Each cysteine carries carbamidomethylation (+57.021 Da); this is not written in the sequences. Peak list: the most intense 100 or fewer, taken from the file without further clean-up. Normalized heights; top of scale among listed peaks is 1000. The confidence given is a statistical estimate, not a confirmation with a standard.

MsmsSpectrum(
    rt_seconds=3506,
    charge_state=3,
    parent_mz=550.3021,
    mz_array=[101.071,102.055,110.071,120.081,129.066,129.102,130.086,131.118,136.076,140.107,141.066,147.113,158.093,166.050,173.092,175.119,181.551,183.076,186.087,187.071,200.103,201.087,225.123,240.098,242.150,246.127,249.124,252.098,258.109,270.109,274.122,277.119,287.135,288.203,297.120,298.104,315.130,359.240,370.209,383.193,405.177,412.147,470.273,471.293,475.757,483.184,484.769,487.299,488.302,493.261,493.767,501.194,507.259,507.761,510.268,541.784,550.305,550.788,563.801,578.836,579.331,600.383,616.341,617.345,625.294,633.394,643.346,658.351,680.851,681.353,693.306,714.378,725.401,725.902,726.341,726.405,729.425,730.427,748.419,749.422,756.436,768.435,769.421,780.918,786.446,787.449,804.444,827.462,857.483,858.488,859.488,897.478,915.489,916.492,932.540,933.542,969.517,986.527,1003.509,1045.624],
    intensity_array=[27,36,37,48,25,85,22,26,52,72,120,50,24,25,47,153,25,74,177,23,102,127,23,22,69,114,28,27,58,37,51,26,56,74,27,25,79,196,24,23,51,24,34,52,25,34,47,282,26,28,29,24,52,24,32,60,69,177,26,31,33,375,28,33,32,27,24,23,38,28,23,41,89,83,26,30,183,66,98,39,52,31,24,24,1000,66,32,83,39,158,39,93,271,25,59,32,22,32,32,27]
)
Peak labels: 101.071: imm Q, 102.055: imm E, 120.081: imm F, 129.102: y1-H2O+, 130.086: y1-NH3+, 147.113: y1+, 183.076: b2-NH3+, 200.103: b2+, 550.305: precursor+++, 578.836: y10-NH3++, 633.394: y6+, 725.401: y12++, 725.902: y12++ isotope, 726.405: y12++ 2nd isotope, 748.419: y7+, 749.422: y7+ isotope, 780.918: y13-NH3++, 932.540: y8+, 933.542: y8+ isotope, 1045.624: y9+
Suggested sequence: AQFEQLK(prop)DGKTTVK
ID confidence: uncertain, 40%
Could also be: other (uncertain, 60%)
Measured neutral mass: 1647.884 Da

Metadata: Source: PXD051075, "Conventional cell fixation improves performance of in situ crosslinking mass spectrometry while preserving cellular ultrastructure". The study covers Escherichia coli and Homo sapiens. Experimental condition: strain: A549; material: cells; treatment: no fixation; dose: 1 mM labeling reagent; time: 30 min labeling; medium: Ham's F-12K with 10% FBS. The protein sample was treated with trypsin for digestion. These are HCD spectra acquired on Orbitrap Eclipse.